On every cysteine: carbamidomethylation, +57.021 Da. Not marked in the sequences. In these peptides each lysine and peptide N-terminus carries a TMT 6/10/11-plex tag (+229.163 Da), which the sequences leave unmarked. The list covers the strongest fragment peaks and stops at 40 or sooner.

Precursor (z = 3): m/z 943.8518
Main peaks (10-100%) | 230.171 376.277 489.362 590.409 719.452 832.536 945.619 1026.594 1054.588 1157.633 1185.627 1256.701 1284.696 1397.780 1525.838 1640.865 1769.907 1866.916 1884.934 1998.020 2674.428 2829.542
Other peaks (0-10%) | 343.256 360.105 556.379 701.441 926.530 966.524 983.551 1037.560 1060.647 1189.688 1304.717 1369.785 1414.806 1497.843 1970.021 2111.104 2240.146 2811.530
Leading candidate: LGRPSGEGAMVLQDEDILETIK
Certainty: confident, 99%
Close rivals: -
Calculated mass: 2828.5359 Da
Error: -0.8 ppm
Protein: DNA-directed RNA polymerase subunit beta (rpoB, Q0K606)
Taxon: Cupriavidus necator
Order taken from the database: G2-R3, P4-E7
What each peak is:
- tag ion, 230.171
- b1, 343.256
- int(DED), 360.105
- y1, 376.277
- y2, 489.362
- b3, 556.379
- y3, 590.409
- y4-H2O, 701.441
- y4, 719.452
- y5, 832.536
- b7, 926.530
- y6, 945.619
- b8-NH3, 966.524
- b8, 983.551
- a9, 1026.594
- b9-NH3, 1037.560
- b9, 1054.588
- y7, 1060.647
- a10, 1157.633
- b10, 1185.627
- y8, 1189.688
- a11, 1256.701
- b11, 1284.696
- y9, 1304.717
- a12, 1369.785
- b12, 1397.780
- a13, 1497.843
- b13, 1525.838
- b14, 1640.865
- b15, 1769.907
- b16-H2O, 1866.916
- b16, 1884.934
- a17, 1970.021
- b17, 1998.020
- b18, 2111.104
- b19, 2240.146
- prec, 2829.542

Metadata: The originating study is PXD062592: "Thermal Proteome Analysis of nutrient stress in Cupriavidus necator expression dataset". Sample organism: Cupriavidus necator H16. The sample: strain: H16; material: cells. Proteolytic enzyme: trypsin. MS used: Q Exactive. Where isotope peaks gave a fragment's charge, it was converted to its singly charged m/z.